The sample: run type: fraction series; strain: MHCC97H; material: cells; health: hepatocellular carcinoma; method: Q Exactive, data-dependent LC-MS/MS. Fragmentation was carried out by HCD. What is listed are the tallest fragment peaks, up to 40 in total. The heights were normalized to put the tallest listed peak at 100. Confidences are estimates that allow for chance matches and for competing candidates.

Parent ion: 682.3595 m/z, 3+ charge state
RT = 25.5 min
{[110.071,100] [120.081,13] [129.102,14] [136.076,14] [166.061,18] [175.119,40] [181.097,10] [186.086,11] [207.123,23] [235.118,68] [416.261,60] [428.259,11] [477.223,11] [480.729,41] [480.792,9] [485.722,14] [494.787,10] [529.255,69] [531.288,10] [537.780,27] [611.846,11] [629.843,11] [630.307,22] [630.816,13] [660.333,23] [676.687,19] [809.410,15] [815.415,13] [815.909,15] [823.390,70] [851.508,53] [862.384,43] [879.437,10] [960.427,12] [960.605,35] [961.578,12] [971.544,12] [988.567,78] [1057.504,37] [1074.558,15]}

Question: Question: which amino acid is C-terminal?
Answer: Arginine, symbol R.

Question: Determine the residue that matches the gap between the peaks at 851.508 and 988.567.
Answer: It works out to 137.059, which fits histidine (H) (residue mass 137.059).

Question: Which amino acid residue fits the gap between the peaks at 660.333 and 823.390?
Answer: Measured gap 163.057 versus residue mass 163.063: a match to tyrosine (Y).

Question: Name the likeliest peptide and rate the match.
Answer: SALRPIVNHPHYEDAGLR [confident]

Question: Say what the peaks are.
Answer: 175.119 -> y1 +R | 416.261 -> y4 +AGL | 531.288 -> y5 +D | 660.333 -> y6 +E | 823.390 -> y7 +Y | 480.729 -> y8^2+ +H | 1057.504 -> y9 +P | 529.255 -> y9^2+ | 809.410 -> y14^2+ | 428.259 -> b4 | 851.508 -> b8 | 988.567 -> b9 +H | 494.787 -> b9^2+ | 611.846 -> b11^2+ +PH | 815.415 -> b14^2+ +YED | 879.437 -> b16^2+ +AG | 971.544 -> b9-NH3 | 676.687 -> prec-NH3^3+ | 207.123 -> internal HP-CO | 235.118 -> internal HP | 110.071 -> imm(H) | 136.076 -> imm(Y) | 815.909 -> b14^2+ M+1